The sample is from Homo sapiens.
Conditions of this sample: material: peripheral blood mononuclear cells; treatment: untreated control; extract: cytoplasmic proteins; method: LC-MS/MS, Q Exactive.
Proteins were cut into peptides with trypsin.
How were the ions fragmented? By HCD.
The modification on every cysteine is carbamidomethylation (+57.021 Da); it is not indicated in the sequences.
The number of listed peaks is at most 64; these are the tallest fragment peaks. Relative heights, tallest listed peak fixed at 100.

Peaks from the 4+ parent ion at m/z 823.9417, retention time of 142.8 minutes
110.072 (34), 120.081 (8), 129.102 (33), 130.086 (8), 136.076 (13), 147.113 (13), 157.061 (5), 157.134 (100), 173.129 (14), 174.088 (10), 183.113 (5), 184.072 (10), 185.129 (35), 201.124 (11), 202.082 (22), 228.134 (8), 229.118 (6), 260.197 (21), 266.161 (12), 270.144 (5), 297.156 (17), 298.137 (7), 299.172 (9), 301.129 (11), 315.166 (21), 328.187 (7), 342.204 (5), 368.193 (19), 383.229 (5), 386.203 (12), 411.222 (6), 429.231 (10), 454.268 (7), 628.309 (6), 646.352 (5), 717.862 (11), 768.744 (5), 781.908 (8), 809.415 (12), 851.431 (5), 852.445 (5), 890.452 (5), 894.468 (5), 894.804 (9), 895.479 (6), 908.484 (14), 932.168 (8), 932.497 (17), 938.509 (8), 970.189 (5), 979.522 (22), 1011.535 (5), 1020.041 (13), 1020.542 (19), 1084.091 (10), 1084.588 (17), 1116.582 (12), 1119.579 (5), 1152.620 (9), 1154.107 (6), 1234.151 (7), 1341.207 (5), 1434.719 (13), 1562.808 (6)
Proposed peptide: ALNSIIDVYHKYSLIKGNFHAVYRDDLK
Posterior probability: 99%
Molecular formula: C152H234N40O42 | Calculated mass: 3291.7404 Da | Precursor mass error: -0.8 ppm | Matched intensity: 87% | Protein: Protein S100-A8 (S100A8, P05109) | Residues: 8-35 | Organism: Homo sapiens | Measured neutral mass: 3291.738 Da | Order not fixed by the main ion series: A1-L2, D7-V8, S13-I15, G17-F19, R24-D26
Fragment ions:
110.072 34 immonium H
120.081 8 immonium F
129.102 33 y_1-H2O
130.086 8 y_1-NH3
136.076 13 immonium Y
147.113 13 y_1
157.061 5 unknown
157.134 100 a_2
173.129 14 int(SI-CO)
174.088 10 int(NS-CO)
183.113 5 int(SI-H2O)
184.072 10 int(NS-H2O)
185.129 35 b_2
201.124 11 int(SI)
202.082 22 int(NS)
228.134 8 int(LN)
229.118 6 int(ID)
260.197 21 y_2
266.161 12 int(HK)
270.144 5 unknown
297.156 17 unknown
298.137 7 unknown
299.172 9 b_3
301.129 11 int(YH)
315.166 21 y_5-NH3 2+
328.187 7 int(IDV)
342.204 5 int(IID)
368.193 19 b_4-H2O
383.229 5 unknown
386.203 12 b_4
411.222 6 unknown
429.231 10 unknown
454.268 7 unknown
628.309 6 unknown
646.352 5 y_5
717.862 11 y_12 2+
768.744 5 y_19 3+
781.908 8 y_13 2+
809.415 12 y_6
851.431 5 unknown
852.445 5 unknown
890.452 5 unknown
894.468 5 y_22 3+
894.804 9 y_22 3+ 13C
895.479 6 unknown
908.484 14 y_7
932.168 8 y_23 3+
932.497 17 y_23 3+ 13C
938.509 8 y_16 2+
970.189 5 unknown
979.522 22 y_8
1011.535 5 y_17-NH3 2+
1020.041 13 y_17 2+
1020.542 19 y_17 2+ 13C
1084.091 10 y_18 2+
1084.588 17 y_18 2+ 13C
1116.582 12 y_9
1119.579 5 unknown
1152.620 9 y_19 2+
1154.107 6 unknown
1234.151 7 y_20 2+
1341.207 5 y_22 2+
1434.719 13 y_12
1562.808 6 y_13